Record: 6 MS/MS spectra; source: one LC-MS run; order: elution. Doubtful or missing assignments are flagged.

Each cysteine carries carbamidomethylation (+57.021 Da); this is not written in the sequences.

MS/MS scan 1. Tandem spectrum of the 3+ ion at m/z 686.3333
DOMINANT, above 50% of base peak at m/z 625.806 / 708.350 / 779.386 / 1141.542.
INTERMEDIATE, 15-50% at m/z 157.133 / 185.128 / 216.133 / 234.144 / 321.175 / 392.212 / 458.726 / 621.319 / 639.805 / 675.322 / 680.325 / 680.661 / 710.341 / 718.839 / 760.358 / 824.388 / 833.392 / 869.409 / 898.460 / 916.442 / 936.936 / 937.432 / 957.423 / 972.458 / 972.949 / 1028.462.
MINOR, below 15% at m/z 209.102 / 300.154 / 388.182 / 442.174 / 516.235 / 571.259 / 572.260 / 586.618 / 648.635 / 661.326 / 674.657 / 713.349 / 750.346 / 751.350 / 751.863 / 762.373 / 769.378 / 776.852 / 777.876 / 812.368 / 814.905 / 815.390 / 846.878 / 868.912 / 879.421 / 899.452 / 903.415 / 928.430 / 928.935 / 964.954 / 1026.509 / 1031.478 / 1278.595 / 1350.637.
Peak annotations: none
Proposed peptides: no reliable match
Observed mass: 2055.978 Da

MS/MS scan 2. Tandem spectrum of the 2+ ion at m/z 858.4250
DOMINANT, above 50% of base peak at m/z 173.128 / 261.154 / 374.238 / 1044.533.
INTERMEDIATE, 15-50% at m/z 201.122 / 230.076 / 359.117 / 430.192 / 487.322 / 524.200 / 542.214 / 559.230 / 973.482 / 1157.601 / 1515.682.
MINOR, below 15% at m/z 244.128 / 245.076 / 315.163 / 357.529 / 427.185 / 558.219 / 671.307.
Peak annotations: none
Proposed peptides: none found
Observed mass: 1714.835 Da

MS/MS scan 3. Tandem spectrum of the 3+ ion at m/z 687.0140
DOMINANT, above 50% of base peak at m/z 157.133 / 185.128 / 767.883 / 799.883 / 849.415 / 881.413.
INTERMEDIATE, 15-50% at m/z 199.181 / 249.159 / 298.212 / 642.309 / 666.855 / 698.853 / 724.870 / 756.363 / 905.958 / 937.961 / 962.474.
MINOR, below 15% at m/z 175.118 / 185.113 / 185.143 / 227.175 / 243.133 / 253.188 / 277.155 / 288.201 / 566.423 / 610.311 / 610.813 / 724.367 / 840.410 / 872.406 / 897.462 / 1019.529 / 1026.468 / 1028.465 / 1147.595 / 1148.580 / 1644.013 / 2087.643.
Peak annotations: none
Proposed peptides: no reliable match
Observed mass: 2058.020 Da

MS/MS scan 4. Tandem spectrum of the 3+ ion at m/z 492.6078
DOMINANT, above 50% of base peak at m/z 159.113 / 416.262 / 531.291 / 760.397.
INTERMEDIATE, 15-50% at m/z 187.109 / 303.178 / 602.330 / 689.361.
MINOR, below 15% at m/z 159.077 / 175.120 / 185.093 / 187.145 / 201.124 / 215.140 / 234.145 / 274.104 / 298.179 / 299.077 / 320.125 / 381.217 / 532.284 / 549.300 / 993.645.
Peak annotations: a2 at 159.113 | y4 at 416.262 | y8 at 760.397 | y5 at 531.291 | y7 at 689.361 | y3 at 303.178 | b2 at 187.109 | y6 at 602.330 | internal LT at 215.140 | internal AS at 159.077 | internal LT-CO at 187.145 | internal SAD at 274.104
Proposed peptides:
* SVLTTTIASADLGGR[Methyl] (confidence 0.75)
Observed mass: 1474.802 Da

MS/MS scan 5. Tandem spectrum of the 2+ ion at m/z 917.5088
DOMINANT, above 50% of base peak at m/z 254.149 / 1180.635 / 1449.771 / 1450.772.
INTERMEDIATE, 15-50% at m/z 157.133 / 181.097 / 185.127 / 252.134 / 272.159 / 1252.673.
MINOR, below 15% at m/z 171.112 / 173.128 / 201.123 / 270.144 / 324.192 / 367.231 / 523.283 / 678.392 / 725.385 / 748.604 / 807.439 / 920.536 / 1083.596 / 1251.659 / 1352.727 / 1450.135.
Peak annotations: y13 iso1 at 1450.772 | y10 at 1180.635 | y13 at 1449.771 | b3-H2O at 254.149 | b3 at 272.159 | b2 at 185.127 | a2 at 157.133 | internal PTA-H2O at 252.134 | internal PTA at 270.144 | y13 2+ at 725.385 | y11 at 1251.659 | y12 at 1352.727 | y6 at 678.392 | internal LS-CO at 173.128 | b4-H2O at 367.231 | y8 at 920.536 | y9 at 1083.596 | internal LS at 201.123
Proposed peptides:
* ALSLPTAPYVE[Methyl]ALSFAR[Methyl] (confidence 0.55)
Observed mass: 1833.003 Da

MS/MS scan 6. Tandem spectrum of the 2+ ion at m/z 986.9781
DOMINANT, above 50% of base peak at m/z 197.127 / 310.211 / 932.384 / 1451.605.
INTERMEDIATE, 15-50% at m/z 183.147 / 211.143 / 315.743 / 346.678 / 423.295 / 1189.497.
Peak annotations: b3 at 310.211 | y7 at 932.384 | y11 at 1451.605 | internal PV at 197.127 | y9 at 1189.497 | b4 at 423.295 | b2 at 211.143 | a2 at 183.147
Proposed peptides:
* LPVLVDFWAPWCGPCR (confidence 0.45)
* IPVLVDFWAPWCGPCR (confidence 0.45)
Observed mass: 1971.942 Da

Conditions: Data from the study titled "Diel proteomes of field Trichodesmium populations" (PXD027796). Hand-picked colonies rinsed in filtered seawater, collected on 0.2 µm filters and flash frozen; SDS protein extraction, tube-gel trypsin digestion; 4 h C18 nanoLC gradient on a Q Exactive HF, MS1 m/z 380-1280, data-dependent acquisition. Recorded for this sample: organism: Trichodesmium; material: colonies of mixed morphology; setting: open ocean surface, subtropical Atlantic; extract: SDS protein extract, tryptic digest. Proteolysis: trypsin. The mass spectrometer used for acquisition was Q Exactive HF.